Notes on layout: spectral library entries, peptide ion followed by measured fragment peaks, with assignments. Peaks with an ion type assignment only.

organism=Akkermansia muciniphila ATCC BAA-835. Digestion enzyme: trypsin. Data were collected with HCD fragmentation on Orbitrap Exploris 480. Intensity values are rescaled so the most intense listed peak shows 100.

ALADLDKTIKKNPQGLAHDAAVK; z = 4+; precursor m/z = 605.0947
```
(110.071, 4) <immonium H>,
(129.102, 26) <y1-H2O>,
(130.086, 12) <y1-NH3>,
(147.113, 21) <y1>,
(157.133, 88) <a2>,
(185.128, 32) <b2>,
(246.181, 5) <y2>,
(388.255, 9) <y4>,
(553.799, 16) <y11++>,
(559.063, 11) <y21++++>,
(559.317, 10) <y21++++ isotope>,
(564.328, 7) <y16+++>,
(587.335, 10) <y22++++>,
(587.582, 13) <y22++++ isotope>,
(607.023, 9) <y17+++>,
(610.823, 4) <y12++>,
(640.344, 12) <y6>,
(645.367, 10) <y18+++>,
(674.869, 5) <y13++>,
(677.381, 12) <b19+++>,
(683.061, 17) <y19+++>,
(711.381, 7) <y7>,
(721.404, 23) <y20+++>,
(724.733, 5) <b21+++>,
(738.915, 10) <y14++>,
(745.081, 100) <y21+++>,
(782.775, 9) <y22+++>,
(795.464, 5) <y15++>,
(845.990, 10) <y16++>,
(881.488, 14) <y9>,
(1106.600, 7) <y11>
```
Confidence in the match: confident, 99%